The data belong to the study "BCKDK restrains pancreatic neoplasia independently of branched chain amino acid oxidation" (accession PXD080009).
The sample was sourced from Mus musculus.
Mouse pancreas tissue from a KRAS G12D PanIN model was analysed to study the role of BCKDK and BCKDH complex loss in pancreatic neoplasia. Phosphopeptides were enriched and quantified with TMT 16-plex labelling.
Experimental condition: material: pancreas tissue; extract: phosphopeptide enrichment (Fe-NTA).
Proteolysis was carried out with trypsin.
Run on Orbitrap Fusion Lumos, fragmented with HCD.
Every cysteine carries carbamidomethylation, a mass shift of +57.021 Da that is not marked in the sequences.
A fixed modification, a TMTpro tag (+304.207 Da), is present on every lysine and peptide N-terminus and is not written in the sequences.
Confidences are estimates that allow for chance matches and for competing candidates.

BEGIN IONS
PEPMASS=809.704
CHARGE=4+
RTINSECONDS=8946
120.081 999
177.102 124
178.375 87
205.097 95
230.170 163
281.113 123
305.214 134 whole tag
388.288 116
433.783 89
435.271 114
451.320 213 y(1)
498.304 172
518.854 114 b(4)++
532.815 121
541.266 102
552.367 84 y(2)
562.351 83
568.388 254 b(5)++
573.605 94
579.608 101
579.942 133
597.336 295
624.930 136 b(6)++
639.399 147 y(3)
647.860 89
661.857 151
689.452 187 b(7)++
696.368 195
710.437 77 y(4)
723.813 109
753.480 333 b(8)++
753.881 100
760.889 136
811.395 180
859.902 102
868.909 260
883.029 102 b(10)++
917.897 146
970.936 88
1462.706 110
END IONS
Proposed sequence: KVSLVLEQMQPLGMVS[+79.9663]PASTK [firm, 99%]
Mods: phosphorylation on S16
Molecular formula: C122[13C]21H247N28[15N]6O42PS2
Monoisotopic mass: 3234.7943 Da
Share of listed intensity explained: 28%
Backbone bonds with an ion: 10 of 20
From protein: Cingulin (Cgn, P59242)
Position in protein: 324-344
Precursor neutral mass: 3234.787 Da